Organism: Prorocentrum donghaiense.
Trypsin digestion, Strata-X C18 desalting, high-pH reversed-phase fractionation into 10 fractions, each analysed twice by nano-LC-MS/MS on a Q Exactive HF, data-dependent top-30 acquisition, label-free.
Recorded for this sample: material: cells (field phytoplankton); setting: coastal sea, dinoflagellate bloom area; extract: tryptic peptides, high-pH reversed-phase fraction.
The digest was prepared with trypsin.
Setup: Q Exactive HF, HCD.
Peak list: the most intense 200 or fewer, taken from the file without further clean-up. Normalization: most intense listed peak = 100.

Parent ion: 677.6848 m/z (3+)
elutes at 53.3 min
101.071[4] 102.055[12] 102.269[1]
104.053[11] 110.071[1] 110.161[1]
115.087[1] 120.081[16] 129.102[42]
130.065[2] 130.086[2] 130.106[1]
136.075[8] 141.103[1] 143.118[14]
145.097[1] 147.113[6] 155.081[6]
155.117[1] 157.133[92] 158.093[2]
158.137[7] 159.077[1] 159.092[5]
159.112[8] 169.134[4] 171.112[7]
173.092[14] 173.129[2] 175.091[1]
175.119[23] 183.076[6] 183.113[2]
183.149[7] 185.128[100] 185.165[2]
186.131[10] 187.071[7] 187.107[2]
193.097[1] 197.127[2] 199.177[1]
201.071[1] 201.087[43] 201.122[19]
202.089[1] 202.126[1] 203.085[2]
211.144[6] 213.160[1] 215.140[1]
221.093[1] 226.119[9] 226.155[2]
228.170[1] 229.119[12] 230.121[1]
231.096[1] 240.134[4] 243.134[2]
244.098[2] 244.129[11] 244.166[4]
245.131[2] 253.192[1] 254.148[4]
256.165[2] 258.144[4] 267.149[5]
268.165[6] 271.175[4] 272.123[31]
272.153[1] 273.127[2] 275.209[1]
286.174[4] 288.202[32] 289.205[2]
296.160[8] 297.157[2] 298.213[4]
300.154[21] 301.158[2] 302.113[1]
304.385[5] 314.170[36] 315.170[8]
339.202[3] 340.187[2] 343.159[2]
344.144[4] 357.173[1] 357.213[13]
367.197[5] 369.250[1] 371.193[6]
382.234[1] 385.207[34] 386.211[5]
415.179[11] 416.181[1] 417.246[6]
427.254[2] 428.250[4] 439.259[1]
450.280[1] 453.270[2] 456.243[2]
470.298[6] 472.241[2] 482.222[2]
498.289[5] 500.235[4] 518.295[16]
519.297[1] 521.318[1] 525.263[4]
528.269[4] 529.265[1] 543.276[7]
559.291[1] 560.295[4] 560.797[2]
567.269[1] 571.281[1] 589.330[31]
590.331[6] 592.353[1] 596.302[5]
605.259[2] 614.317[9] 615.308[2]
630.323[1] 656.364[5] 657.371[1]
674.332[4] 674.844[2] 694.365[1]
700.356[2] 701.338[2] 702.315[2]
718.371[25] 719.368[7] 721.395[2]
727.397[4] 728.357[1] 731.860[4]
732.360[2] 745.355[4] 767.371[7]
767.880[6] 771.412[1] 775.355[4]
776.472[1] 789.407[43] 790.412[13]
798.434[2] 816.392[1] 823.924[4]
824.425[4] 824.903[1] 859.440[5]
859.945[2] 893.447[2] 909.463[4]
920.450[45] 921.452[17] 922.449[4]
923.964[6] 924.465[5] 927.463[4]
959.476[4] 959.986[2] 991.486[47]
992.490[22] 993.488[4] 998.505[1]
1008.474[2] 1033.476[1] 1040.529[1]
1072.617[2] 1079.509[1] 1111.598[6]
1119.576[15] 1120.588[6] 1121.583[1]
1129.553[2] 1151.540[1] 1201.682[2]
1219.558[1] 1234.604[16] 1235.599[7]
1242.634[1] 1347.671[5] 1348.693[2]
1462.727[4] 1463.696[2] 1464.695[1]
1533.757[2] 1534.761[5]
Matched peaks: no ion series assigned
Top candidate: unidentified